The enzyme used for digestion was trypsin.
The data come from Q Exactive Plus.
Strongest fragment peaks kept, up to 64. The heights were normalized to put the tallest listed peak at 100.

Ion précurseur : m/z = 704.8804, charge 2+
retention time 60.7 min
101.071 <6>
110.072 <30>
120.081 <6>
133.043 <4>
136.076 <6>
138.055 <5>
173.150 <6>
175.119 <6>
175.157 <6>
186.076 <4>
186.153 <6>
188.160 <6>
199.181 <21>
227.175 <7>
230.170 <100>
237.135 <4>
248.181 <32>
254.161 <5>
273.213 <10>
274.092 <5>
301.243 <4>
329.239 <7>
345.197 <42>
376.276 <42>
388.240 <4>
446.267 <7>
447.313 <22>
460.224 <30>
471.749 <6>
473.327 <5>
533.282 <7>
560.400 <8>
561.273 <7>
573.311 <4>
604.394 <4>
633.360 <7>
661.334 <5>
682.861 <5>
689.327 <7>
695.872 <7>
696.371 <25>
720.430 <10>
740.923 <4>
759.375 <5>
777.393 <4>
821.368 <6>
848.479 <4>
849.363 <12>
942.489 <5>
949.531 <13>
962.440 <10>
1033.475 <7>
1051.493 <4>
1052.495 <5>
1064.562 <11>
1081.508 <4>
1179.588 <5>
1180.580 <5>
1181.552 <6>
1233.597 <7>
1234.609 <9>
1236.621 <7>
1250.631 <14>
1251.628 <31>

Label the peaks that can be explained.
y1 +K[TMT6plex] (376.276), y2 +A (447.313), y3 +L (560.400), y4 +C[Carbamidomethyl] (720.430), y5 +Q (848.479), y6 +T (949.531), y7 +D (1064.562), b1 +[TMT6plex]-D (345.197), b2 +D (460.224), b3 +T (561.273), b4 +Q (689.327), b5 +C[Carbamidomethyl] (849.363), b6 +L (962.440), b7 +A (1033.475), a3 (533.282), a4 (661.334), a5 (821.368), precursor-18^2 (695.872), precursor-17^2 (696.371), imm Q (101.071), imm C(cam) (133.043), tag ion (230.170)

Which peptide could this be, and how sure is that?
[TMT6plex]-DDTQC[Carbamidomethyl]LAK[TMT6plex], 99%

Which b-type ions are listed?
b1, b2, b3, b4, b5, b6 and b7.

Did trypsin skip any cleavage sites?
No, none.

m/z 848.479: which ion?
What appears at m/z 848.479 is y5, namely the last 5 residues (QCLAK), charge 1+.